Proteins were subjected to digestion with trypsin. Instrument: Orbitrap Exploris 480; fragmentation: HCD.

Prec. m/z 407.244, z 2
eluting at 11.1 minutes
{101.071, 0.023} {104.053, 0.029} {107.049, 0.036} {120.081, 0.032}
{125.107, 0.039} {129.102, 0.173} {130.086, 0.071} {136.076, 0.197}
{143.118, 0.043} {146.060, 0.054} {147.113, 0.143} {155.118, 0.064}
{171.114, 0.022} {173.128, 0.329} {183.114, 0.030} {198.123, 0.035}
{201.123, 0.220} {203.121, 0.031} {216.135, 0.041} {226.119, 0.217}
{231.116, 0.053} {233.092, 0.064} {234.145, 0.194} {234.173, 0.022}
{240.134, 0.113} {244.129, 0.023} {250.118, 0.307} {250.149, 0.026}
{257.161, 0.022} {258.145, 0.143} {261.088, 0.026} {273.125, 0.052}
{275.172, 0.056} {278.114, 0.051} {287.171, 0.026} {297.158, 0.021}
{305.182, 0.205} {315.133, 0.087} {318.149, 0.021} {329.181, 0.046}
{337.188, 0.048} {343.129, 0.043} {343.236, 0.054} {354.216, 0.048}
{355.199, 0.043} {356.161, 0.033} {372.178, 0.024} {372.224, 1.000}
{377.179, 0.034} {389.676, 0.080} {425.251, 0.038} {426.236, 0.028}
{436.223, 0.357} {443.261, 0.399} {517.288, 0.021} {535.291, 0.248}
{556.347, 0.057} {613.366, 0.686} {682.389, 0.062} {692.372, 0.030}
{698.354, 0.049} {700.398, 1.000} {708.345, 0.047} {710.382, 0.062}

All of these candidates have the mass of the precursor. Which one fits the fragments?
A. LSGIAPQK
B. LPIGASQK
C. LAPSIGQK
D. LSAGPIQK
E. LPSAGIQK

The answer is A. Per candidate, the matched b and y ions number 9 for A, 3 for B, 3 for C, 7 for D and 4 for E.

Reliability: confident, 99%
Matched peaks: 147.113: y1 +K; 275.172: y2 +Q; 372.224: y3 +P; 443.261: y4 +A; 556.347: y5 +I; 613.366: y6 +G; 700.398: y7 +S; 201.123: b2 +LS; 258.145: b3 +G; 129.102: y1-H2O; 130.086: y1-NH3; 257.161: y2-H2O; 354.216: y3-H2O; 355.199: y3-NH3; 425.251: y4-H2O; 426.236: y4-NH3; 682.389: y7-H2O; 183.114: b2-H2O; 240.134: b3-H2O; 173.128: a2; 143.118: internal GI-CO; 171.114: internal GI; 198.123: internal PQ-CO; 226.119: internal PQ; 297.158: internal APQ; 329.181: internal SGIA; 101.071: Imm-Q
Probable second peptide in the scan: NYVMASK, 2+, precursor 406.70. Ions: 234.145: y2; 278.114: b2; 305.182: y3; 377.179: b3; 436.223: y4; 535.291: y5; 698.354: y6